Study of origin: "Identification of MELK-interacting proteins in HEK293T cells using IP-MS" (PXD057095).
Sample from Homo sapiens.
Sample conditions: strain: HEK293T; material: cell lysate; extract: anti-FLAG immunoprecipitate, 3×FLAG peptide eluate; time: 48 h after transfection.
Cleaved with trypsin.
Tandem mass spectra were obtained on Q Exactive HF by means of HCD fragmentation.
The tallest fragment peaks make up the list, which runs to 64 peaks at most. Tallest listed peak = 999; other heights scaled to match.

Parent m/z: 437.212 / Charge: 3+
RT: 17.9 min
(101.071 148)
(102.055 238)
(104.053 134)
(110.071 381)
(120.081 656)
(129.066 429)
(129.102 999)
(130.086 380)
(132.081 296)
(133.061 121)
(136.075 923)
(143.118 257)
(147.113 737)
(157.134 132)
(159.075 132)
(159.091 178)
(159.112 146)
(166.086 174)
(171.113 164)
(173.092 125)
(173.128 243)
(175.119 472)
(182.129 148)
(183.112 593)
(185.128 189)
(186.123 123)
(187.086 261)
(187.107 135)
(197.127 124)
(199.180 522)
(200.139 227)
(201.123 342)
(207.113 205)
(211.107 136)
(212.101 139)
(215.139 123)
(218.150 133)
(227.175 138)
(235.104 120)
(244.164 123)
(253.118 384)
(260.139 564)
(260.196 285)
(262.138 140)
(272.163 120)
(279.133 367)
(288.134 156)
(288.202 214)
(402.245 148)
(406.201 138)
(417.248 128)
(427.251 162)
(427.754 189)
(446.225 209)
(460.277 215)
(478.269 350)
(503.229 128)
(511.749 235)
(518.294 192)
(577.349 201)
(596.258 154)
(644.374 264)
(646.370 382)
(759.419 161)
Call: TWPNHDLPSDK
Certainty: 99%
Chemical formula: C58H84N16O19; Calculated mass: 1308.6099 Da; Bonds covered: 5 of 10; From protein: Unconventional myosin-Id (MYO1D, O94832); Residues: 646-656; Organism: Homo sapiens; Observed mass: 1308.614 Da; Stretches of unproven order: T1-W2, P3-N4, H5-L7, P8-S9
Assignments:
110.071 immonium H
129.102 y1-H2O
130.086 y1-NH3
147.113 y1
159.091 immonium W
166.086 y3-H2O++
260.139 a2
262.138 y2
288.134 b2
406.201 y7++
446.225 y4
511.749 y9++